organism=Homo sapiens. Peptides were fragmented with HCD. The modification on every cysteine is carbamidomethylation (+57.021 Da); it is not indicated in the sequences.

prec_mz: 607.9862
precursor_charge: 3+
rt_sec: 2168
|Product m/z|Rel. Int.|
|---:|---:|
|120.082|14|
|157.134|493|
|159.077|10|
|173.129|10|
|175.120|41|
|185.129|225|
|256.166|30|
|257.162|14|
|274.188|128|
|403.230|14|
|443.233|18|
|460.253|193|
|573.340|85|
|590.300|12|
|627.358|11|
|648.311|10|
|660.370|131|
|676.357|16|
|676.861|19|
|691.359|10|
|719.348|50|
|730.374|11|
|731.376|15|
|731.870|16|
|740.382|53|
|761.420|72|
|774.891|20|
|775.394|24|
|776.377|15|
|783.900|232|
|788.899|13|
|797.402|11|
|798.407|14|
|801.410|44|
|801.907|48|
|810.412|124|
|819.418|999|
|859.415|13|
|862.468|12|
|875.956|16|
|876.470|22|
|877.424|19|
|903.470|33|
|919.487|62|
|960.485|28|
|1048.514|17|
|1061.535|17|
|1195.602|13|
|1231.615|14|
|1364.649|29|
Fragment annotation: 175.120 y1, 274.188 y2, 403.230 y3, 460.253 y4, 573.340 y5, 660.370 y6, 761.420 y7, 862.468 y8, 919.487 y9, 1195.602 y11, 676.357 y12++, 740.382 y13++, 783.900 y14++, 819.418 y15++, 875.956 y16++, 185.129 b2, 256.166 b3, 627.358 b6, 903.470 b8, 960.485 b9, 1061.535 b10, 774.891 b15++, 257.162 y2-NH3, 443.233 y4-NH3, 731.376 y13-H2O++, 731.870 y13-NH3++, 775.394 y14-NH3++, 810.412 y15-H2O++, 1231.615 b12-H2O, 157.134 a2, 159.077 internal-AS, 120.082 immonium F, 676.861 y12++ 13C
Possible identities:
1) AIASQRFEGTTSLGEVR: 99%
Modifications: none
Chemical formula: C77H128N24O27
Calculated monoisotopic mass: 1820.9381 Da
Cleavages seen: 15 of 16